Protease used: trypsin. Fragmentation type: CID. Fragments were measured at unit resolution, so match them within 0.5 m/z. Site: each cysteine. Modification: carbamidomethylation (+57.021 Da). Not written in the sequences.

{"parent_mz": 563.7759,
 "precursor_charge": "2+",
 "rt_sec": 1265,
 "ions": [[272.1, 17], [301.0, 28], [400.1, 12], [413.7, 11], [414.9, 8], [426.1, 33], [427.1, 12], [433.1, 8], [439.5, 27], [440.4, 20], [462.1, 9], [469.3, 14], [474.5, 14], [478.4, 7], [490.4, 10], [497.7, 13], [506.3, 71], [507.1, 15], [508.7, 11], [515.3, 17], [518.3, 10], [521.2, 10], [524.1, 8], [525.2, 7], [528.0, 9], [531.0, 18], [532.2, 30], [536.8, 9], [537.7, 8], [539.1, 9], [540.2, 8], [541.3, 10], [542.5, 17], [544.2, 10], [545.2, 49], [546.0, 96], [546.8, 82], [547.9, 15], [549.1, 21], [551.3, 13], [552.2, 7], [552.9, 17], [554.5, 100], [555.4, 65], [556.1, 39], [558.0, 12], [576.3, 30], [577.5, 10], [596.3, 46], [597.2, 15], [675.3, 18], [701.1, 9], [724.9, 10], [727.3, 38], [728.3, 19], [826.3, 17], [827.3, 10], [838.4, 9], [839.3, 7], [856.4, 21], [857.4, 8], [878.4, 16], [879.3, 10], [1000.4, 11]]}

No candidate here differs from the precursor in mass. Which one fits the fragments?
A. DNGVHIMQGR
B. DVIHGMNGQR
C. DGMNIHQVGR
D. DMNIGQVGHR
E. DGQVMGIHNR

Answer: E (DGQVMGIHNR). b and y ions matched to peaks: 1 for A, 3 for B, 3 for C, 5 for D and 12 for E.

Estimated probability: 0.99
Peak identities:
301.0: b3
400.1: b4
413.7: y7^2
426.1: y3
427.1: y3+i
506.3: y9^2
521.2: y4-H2O
539.1: y4
554.5: parent-H2O^2
596.3: y5
597.2: y5+i
727.3: y6
728.3: y6+i
826.3: y7
827.3: y7+i
838.4: b8